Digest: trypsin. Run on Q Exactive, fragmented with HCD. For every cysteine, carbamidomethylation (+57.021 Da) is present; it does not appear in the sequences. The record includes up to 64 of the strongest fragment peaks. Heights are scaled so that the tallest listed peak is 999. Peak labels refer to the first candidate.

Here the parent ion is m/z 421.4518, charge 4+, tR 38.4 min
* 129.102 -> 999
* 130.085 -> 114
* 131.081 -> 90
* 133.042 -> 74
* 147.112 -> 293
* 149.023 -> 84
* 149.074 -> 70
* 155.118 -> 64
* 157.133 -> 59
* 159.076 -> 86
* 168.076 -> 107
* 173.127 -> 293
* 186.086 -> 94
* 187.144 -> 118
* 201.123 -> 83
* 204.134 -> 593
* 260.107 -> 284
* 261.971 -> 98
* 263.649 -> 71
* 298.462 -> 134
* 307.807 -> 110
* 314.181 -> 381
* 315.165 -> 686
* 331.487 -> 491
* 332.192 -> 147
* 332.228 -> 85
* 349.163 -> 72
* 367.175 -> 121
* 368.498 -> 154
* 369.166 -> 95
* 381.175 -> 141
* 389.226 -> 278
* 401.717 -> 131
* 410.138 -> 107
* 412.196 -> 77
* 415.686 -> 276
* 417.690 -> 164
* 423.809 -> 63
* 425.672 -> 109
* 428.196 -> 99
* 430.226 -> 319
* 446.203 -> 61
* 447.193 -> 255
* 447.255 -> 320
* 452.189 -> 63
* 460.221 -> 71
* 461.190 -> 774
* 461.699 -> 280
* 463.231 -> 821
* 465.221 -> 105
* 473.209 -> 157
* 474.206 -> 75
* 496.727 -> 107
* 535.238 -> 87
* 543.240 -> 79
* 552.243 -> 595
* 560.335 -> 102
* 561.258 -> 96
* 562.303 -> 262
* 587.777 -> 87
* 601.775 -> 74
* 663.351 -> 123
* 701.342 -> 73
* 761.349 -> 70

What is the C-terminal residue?
Lysine, written K.

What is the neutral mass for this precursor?
First m/z − 1.00728, then × 4: 1681.778 Da.

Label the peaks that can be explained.
147.112 = y1 +K | 204.134 = y2 +G | 332.192 = y3 +Q | 463.231 = y4 +M | 562.303 = y5 +V | 663.351 = y6 +T | 159.076 = b2 +AS | 761.349 = b7 | 381.175 = b7^2+ | 461.190 = b8^2+ +C | 561.258 = b10^2+ +VT | 129.102 = y1-H2O | 130.085 = y1-NH3 | 314.181 = y3-H2O | 315.165 = y3-NH3 | 446.203 = y4-NH3 | 168.076 = b4-H2O^2+ | 452.189 = b8-H2O^2+ | 552.243 = b10-H2O^2+ | 601.775 = b11-H2O^2+ | 131.081 = a2 | 173.127 = int. VT-CO | 186.086 = int. QG | 201.123 = int. VT | 260.107 = int. CV | 460.221 = int. CVTV | 133.042 = immonium C(cam)

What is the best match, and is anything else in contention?
ASHGDRHCVTVMQGK (confidence 99%)

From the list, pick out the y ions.
y1, y2, y3, y4, y5 and y6.

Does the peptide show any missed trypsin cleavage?
1, namely after R6.

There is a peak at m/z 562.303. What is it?
The annotation at m/z 562.303 is y5, which stands for the last 5 residues (VMQGK), charge 1+.